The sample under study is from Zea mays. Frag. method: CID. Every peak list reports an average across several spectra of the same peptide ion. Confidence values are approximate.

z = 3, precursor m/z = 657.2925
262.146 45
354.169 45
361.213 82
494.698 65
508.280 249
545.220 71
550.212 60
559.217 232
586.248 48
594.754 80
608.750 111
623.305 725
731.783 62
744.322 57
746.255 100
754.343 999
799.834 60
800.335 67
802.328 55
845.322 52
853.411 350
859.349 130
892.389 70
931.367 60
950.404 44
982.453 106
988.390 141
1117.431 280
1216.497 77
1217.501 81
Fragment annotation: 262.146 y2; 361.213 y3; 508.280 y4; 623.305 y5; 754.343 y6; 853.411 y7; 982.453 y8; 799.834 y14^2; 892.389 y16^2; 744.322 b8; 859.349 b9; 988.390 b10; 494.698 b10^2; 1117.431 b11; 559.217 b11^2; 1216.497 b12; 608.750 b12^2; 731.783 b14^2; 354.169 b4-H2O; 550.212 b11-H2O^2; 800.335 y14^2+i; 1217.501 b12+i
First choice: ADGKPGMSDEEVMDFVSR
Chance of being right: 0.99
Chemical formula: C81H128N22O31S2
Theoretical neutral mass: 1968.8557 Da
Explained intensity: 89%
Backbone bonds with an ion: 11 of 17
Residues whose order the peaks leave open: A1-D2, G3-K4, P5-S8, S17-R18